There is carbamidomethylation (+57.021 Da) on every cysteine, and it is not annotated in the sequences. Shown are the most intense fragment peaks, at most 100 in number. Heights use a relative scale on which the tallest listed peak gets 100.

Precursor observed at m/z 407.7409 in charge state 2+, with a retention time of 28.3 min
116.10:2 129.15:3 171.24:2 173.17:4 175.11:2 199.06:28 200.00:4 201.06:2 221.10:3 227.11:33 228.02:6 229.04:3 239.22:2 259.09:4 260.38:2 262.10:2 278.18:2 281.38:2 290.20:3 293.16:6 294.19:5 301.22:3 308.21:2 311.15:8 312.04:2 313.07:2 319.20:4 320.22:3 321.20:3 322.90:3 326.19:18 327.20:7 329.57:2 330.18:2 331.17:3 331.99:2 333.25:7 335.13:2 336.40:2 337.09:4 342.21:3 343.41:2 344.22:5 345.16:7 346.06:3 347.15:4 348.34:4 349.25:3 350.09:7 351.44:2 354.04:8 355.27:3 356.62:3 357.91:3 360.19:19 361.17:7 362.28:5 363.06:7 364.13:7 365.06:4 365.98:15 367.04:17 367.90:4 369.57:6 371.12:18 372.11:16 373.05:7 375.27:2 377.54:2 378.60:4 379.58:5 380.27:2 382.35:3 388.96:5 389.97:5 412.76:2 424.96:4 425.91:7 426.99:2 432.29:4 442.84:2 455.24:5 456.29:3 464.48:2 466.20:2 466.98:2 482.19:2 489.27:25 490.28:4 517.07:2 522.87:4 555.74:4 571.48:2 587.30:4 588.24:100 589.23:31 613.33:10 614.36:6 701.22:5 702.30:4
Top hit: ILVEGQR
Certainty: 95%
PTMs: none
Precursor mass error: -4.4 ppm
Intensity explained: 41%
Bonds covered: 4 of 6
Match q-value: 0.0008
From protein: Cold-shock protein (PP_1209, Q88NJ8)
Location: 168-174
Organism: Pseudomonas putida
Order taken from the database: G5-Q6
Peak labels: 175.11 (y1), 199.06 (a2), 227.11 (b2), 308.21 (b3-H2O), 326.19 (b3), 360.19 (y3), 455.24 (b4), 489.27 (y4), 490.28 (y4 M+1), 588.24 (y5), 589.23 (y5 M+1)

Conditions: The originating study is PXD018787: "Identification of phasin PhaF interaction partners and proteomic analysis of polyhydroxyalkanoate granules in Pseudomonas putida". The specimen is from Pseudomonas putida KT2440. Sample conditions: strain: KT2440; material: PHA granules; medium: M63 nitrogen-limited minimal medium with 15 mM sodium octanoate; time: 24 hours; extract: glycerol gradient granule isolation. Enzyme used for proteolysis: trypsin. Fragment spectra were generated by CID and measured on LTQ Orbitrap Velos. Expect fragment mass errors of up to 0.5 m/z.